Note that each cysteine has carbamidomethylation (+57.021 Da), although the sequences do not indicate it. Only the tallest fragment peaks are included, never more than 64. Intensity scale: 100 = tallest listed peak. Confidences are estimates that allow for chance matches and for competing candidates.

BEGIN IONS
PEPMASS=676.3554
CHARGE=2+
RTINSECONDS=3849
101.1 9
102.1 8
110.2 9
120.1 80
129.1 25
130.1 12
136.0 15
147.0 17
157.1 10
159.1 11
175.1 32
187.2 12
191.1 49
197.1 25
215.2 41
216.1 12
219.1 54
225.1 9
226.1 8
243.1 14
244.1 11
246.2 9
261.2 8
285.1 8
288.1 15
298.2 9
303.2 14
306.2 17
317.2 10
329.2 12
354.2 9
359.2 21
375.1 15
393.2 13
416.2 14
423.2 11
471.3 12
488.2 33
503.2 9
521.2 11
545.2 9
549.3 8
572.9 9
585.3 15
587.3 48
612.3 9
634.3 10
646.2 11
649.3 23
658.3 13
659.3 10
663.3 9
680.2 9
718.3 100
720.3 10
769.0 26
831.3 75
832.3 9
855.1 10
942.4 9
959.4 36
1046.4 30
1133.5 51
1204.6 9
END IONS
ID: FASSQLMVEAIR
Posterior probability: 99%
Other contenders: none
Chemical formula: C59H98N16O18S; Calculated mass: 1350.6966 Da; Mass error: -0.2 ppm; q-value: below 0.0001; Residues whose order the peaks leave open: none
Ions assigned:
y1-H2O	157.1
y1	175.1
a2	191.1
b2	219.1
y2	288.1
b3	306.2
y3	359.2
b4-H2O	375.1
b4	393.2
y7++	416.2
y4	488.2
b5-H2O	503.2
b5	521.2
y5	587.3
b6	634.3
y6	718.3
y7	831.3
y7 13C	832.3
y8-NH3	942.4
y8	959.4
y9	1046.4
y10	1133.5
y11	1204.6

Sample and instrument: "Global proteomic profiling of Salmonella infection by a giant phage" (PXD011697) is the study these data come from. The sample under study is from Salmonella phage SPN3US. Experimental condition: material: cells; medium: M9CA medium with glucose. The proteins were cleaved with trypsin. The instrument in this experiment was Orbitrap Fusion Lumos. Fragment tolerance: 0.5 m/z.